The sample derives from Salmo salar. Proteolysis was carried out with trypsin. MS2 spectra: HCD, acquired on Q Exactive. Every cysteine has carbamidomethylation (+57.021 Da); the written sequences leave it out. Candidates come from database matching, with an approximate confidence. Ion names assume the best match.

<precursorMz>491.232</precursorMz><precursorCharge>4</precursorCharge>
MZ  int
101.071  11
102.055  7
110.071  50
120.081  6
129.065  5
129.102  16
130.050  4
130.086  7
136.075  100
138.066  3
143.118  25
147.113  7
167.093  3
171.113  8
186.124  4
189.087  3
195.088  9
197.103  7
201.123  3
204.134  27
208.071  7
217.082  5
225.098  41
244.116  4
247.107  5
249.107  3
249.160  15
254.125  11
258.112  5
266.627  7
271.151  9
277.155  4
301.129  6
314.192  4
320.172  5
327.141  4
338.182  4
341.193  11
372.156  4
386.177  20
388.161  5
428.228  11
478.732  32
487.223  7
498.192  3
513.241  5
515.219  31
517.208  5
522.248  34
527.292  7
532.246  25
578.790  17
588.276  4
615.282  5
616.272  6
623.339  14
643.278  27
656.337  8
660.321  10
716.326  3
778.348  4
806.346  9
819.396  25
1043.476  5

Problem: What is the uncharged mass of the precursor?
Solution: 1960.899 Da, obtained as 4 × (m/z − 1.00728).

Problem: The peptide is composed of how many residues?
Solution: A total of 16 residues.

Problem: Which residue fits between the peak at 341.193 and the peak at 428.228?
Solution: They sit 87.035 apart, and that matches serine (S) (residue mass 87.032).

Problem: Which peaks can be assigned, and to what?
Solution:
- immonium Y, 136.08
- immonium H, 110.07
- int SH, 225.10
- y9^2, 522.25
- y8^2, 478.73
- b4, 515.22
- y2, 204.13
- b5, 643.28
- y7, 819.40
- b3, 386.18
- y10^2, 578.79
- y1-18, 129.10
- int YI-28, 249.16
- b2-17, 254.13
- immonium Q, 101.07
- y4, 428.23
- y3, 341.19
- y11^2, 660.32
- int HG, 195.09
- b6, 806.35
- b2, 271.15
- y6, 656.34
- int SH-28, 197.10
- y1-17, 130.09
- a4, 487.22
- y5, 527.29
- y1, 147.11
- immonium E, 102.06
- int HY, 301.13
- int SHY, 388.16
- y9-18^2, 513.24
- b4^2, 258.11
- int ISH-18, 320.17
- a5, 615.28
- y2-18, 186.12
- int YI, 277.16
- int ISH, 338.18
- a6, 778.35
- b4-18^2, 249.11
- int HG-28, 167.09
- b4-17, 498.19
- int IS, 201.12

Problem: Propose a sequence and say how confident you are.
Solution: NRDEQYISHYEVSHGK
Reliability: 99%

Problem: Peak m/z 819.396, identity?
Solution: The signal at m/z 819.396 corresponds to y7, namely the last 7 residues (YEVSHGK), charge 1+.

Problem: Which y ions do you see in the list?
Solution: y1, y2, y3, y4, y5, y6, y7, y8, y9, y10 and y11.

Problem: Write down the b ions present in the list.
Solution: b2, b3, b4, b5 and b6.